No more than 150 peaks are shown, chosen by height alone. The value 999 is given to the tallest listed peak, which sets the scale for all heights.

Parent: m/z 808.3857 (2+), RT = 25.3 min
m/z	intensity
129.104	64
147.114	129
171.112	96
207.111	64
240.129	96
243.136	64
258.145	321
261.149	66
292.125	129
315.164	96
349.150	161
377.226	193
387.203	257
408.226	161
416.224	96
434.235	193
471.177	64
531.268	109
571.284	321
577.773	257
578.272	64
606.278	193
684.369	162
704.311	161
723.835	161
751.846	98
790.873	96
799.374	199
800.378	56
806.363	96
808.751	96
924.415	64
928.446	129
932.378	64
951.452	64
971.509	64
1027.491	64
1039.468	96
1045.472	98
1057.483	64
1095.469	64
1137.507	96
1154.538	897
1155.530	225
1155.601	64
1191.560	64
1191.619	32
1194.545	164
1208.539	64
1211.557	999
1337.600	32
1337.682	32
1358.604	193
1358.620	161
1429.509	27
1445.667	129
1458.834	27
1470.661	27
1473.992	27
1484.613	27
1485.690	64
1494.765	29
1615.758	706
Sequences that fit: {"IGSFGPEEDIYFNK": "99%"}
Modifications: none
Chemical formula: C75H106N16O24
Matched intensity: 67%
Bond coverage: 11 of 13
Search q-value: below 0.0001
Order taken from the database: E8-D9, F12-N13
Peak labels:
147.114 → y1+
408.226 → y3+
571.284 → y4+
684.369 → y5+
928.446 → y7+
1057.483 → y8+
1154.538 → y9+
577.773 → y9++
1211.557 → y10+
606.278 → y10++
1358.620 → y11+
1445.667 → y12+
751.846 → y13++
171.112 → b2+
258.145 → b3+
1045.472 → b10+
1208.539 → b11+
129.104 → y1-H2O+
1039.468 → y8-H2O+
1137.507 → y9-NH3+
1194.545 → y10-NH3+
387.203 → b4-H2O+
1027.491 → b10-H2O+
1337.600 → b12-H2O+
799.374 → precursor-H2O++
1615.758 → precursor+
349.150 → internal GSFG
578.272 → y9++ iso1

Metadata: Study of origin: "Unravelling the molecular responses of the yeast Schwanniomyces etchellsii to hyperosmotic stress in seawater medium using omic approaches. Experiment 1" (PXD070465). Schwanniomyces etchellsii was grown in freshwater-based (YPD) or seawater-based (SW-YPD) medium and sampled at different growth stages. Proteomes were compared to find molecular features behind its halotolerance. Sample details: organism: Schwanniomyces etchellsii; strain: CECT 11406; material: yeast cells. Proteolysis was carried out with trypsin. Data were collected on TripleTOF 6600+.